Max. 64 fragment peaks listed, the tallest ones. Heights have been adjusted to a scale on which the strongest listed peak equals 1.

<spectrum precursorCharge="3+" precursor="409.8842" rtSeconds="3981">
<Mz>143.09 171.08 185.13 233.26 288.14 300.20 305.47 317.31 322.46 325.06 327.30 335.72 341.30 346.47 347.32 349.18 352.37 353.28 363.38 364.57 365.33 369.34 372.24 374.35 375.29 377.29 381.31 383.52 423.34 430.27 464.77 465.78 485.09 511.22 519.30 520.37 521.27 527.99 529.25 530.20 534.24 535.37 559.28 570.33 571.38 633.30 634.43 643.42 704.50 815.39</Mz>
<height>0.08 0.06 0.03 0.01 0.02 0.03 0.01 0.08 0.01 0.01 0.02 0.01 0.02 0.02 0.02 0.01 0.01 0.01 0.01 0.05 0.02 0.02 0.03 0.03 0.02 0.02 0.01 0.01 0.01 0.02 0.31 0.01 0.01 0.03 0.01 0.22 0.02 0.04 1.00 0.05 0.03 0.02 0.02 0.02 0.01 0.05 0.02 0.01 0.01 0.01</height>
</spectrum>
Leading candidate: GLEISGTFTHR[Label:13C(6)15N(4)]
Conf.: near certain
Runners-up: none close
Formula: C47[13C]6H84N12[15N]4O17; Mass error: +2.0 ppm; Bond coverage: 4 of 10; Taxon: Homo sapiens; Precursor neutral mass: 1226.631 Da; Order taken from the database: G1-L2, I4-S5, G6-H10
Annotation: 529.25 is y9++ | 464.77 is y8++ | 520.37 is y9-H2O++ | 143.09 is a2+ | 171.08 is b2+ | 364.57 is y6++ | 300.20 is b3+ | 185.13 is y1+ | 327.30 is y5-H2O++

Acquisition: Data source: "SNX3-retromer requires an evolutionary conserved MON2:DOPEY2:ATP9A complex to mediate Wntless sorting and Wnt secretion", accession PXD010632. The sample is from Homo sapiens. Experimental condition: strain: RPE-1; material: cell lysate; extract: GFP nanotrap immunoprecipitation; silac channels: GFP (light), GFP-SNX3 (medium), GFP-SNX12 (heavy). The proteins underwent trypsin digestion. Spectra were acquired by CID fragmentation; the instrument was LTQ Orbitrap Velos. Fragment m/z values are accurate only to about 0.5.